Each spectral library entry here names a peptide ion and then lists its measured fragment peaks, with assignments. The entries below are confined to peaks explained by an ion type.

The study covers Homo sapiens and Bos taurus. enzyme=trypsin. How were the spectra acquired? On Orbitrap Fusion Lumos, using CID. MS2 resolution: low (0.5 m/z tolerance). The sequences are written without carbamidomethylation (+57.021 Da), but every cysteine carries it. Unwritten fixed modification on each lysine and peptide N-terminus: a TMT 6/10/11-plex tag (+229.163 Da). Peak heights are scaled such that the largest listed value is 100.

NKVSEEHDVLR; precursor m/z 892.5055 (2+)
(387.2,66.1) y3, (639.3,91.1) y5, (640.3,27.1) y5 iso1,
(699.3,53.3) b8^2+, (701.4,33.8) b2, (768.3,53.2) y6,
(800.4,30.3) b3, (805.4,44.1) b10^2+, (883.3,21.8) prec-18^2+,
(884.3,25.4) prec-17^2+, (984.3,27.1) y8, (1016.4,58.1) b5,
(1145.5,76.6) b6, (1146.5,41.1) b6 iso1, (1397.5,100.0) b8,
(1398.5,74.1) b8 iso1, (1609.7,28.8) b10
Conf.: almost certain, 99%

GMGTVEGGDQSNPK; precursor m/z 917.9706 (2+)
(376.2,13.1) y1, (473.3,48.8) y2, (474.2,17.4) y2 iso1,
(576.2,13.9) b4, (675.3,20.5) b5, (785.3,25.0) y5-17,
(802.4,45.5) y5, (803.3,16.9) y5 iso1, (804.3,43.3) b6,
(805.3,17.7) b6 iso1, (900.4,100.0) y6-17 or b8-18, (1031.4,31.5) y8,
(1032.4,19.7) y8 iso1, (1033.3,61.3) b9, (1034.3,40.3) b9 iso1,
(1160.4,17.1) y9, (1362.4,30.1) b12, (1363.4,31.1) b12 iso1
Conf.: almost certain, 99%